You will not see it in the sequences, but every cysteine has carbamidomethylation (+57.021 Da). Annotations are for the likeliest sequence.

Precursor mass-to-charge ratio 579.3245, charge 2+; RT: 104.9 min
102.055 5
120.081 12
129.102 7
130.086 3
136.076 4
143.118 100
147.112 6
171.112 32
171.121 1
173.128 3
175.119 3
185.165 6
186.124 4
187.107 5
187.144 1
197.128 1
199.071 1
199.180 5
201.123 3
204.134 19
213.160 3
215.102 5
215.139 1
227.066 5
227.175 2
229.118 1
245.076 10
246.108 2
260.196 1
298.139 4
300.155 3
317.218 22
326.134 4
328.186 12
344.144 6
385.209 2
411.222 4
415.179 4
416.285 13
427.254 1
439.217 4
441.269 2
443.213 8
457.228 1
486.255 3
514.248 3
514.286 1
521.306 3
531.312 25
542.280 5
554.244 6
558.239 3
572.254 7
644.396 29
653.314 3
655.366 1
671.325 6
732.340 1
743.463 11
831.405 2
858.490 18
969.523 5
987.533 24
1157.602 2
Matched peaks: 147.112 = y1 +K; 204.134 = y2 +G; 317.218 = y3 +L; 416.285 = y4 +V; 531.312 = y5 +D; 644.396 = y6 +I; 743.463 = y7 +V; 858.490 = y8 +D; 987.533 = y9 +E; 171.112 = b2 +GI; 300.155 = b3 +E; 415.179 = b4 +D; 514.248 = b5 +V; 129.102 = y1-H2O; 130.086 = y1-NH3; 186.124 = y2-H2O; 187.107 = y2-NH3; 514.286 = y5-NH3; 969.523 = y9-H2O; 143.118 = a2; 486.255 = a5; 185.165 = internal VI-CO; 201.123 = internal ID-CO; 213.160 = internal VI; 215.102 = internal DV; 227.066 = internal ED-H2O; 229.118 = internal ID; 245.076 = internal ED; 326.134 = internal EDV-H2O; 328.186 = internal DVI; 344.144 = internal EDV; 385.209 = internal DVLG; 427.254 = internal VIDV; 441.269 = internal IDVL; 443.213 = internal DVID; 457.228 = internal IEDV; 102.055 = imm(E)
Best hit: GIEDVIDVLGK (confidence 0.99)
Precursor error: +0.4 ppm
Share of listed intensity explained: 82%
Cleavages seen: 9 of 10
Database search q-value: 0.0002
Residues the ladder does not order: G1-I2

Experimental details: Digested with trypsin. For these measurements the instrument was Q Exactive HF.